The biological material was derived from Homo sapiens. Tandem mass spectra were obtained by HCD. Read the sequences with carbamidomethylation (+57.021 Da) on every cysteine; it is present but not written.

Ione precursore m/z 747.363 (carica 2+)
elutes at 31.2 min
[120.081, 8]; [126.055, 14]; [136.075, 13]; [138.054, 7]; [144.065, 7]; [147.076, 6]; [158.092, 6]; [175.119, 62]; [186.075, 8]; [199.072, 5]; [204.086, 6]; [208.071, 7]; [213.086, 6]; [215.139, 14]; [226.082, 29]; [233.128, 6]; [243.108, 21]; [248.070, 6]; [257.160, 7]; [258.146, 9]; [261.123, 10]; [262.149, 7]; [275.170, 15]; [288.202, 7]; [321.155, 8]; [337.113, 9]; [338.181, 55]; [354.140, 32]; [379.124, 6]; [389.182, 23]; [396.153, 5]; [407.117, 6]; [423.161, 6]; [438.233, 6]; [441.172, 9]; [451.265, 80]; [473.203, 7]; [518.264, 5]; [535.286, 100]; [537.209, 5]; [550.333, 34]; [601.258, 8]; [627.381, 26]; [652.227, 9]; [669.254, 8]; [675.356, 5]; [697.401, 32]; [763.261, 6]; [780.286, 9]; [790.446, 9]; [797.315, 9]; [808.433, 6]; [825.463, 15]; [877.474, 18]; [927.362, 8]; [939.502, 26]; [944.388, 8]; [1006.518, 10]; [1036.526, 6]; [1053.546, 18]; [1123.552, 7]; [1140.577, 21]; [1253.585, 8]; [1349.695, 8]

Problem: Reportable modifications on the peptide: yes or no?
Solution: Yes - cyclisation to pyroglutamate on the N-terminus.

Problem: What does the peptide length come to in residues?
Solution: The peptide is 12 residues long.

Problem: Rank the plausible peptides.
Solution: [Gln->pyro-Glu]-QNQSNNQFVLYR
Estimated probability: 99%

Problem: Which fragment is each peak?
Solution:
ion	m/z
Imm-F	120.08
Imm-Y	136.08
y1-NH3	158.09
y1	175.12
b2-H2O	208.07
b2	226.08
internal NQ	243.11
y2-NH3	321.16
b3-NH3	337.11
y2	338.18
b3	354.14
b4-H2O	423.16
b4	441.17
y3	451.27
b5-H2O	537.21
y4	550.33
b6-NH3	652.23
b6	669.25
y5	697.40
b7-NH3	780.29
b7	797.32
y6-NH3	808.43
y6	825.46
b8-NH3	927.36
y7	939.50
b8	944.39
y8-NH3	1036.53
y8	1053.55
y9-NH3	1123.55
y9	1140.58